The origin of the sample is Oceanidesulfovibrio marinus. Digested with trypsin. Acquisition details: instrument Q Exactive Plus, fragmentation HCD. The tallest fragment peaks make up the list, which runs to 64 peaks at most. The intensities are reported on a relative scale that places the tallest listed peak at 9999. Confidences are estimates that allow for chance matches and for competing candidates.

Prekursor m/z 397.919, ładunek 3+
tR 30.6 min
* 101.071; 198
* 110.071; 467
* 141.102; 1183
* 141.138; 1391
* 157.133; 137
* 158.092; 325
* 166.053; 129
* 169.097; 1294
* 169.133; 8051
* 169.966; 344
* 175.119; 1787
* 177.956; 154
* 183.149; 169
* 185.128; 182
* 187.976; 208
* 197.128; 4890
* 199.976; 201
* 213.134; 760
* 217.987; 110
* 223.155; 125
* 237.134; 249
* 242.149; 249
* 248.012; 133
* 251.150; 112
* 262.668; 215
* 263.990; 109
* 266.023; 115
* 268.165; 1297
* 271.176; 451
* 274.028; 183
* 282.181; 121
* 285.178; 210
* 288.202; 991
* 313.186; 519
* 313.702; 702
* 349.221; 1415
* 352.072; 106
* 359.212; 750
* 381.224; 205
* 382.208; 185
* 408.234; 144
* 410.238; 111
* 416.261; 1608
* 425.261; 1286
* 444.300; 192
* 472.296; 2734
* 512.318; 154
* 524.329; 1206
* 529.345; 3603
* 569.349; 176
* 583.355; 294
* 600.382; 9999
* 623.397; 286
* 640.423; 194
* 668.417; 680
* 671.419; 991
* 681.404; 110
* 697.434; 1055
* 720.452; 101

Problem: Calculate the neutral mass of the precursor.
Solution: It is 1190.735 Da, since (m/z − 1.00728) × 3 gives that value.

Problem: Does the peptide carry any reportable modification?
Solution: Yes. To be listed: a TMT 6/10/11-plex tag on the N-terminus.

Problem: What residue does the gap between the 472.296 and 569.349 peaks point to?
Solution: Subtraction gives 97.053, which matches the residue mass of proline (P) (97.053).

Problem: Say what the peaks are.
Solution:
175.119: y1 +R
288.202: y2 +I
425.261: y3 +H
213.134: y3²⁺
524.329: y4 +V
262.668: y4²⁺
623.397: y5 +V
720.452: y6 +P
359.212: b1 +(tmt)-E
472.296: b2 +L
569.349: b3 +P
668.417: b4 +V
158.092: y1-NH3
271.176: y2-NH3
408.234: y3-NH3
444.300: a2
640.423: a4
110.071: H immonium

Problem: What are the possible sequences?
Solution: (tmt)-ELPVVHIR
Probability: 0.99

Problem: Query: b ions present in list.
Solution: b1, b2, b3 and b4.

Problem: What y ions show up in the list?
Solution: y1, y2, y3, y4, y5 and y6.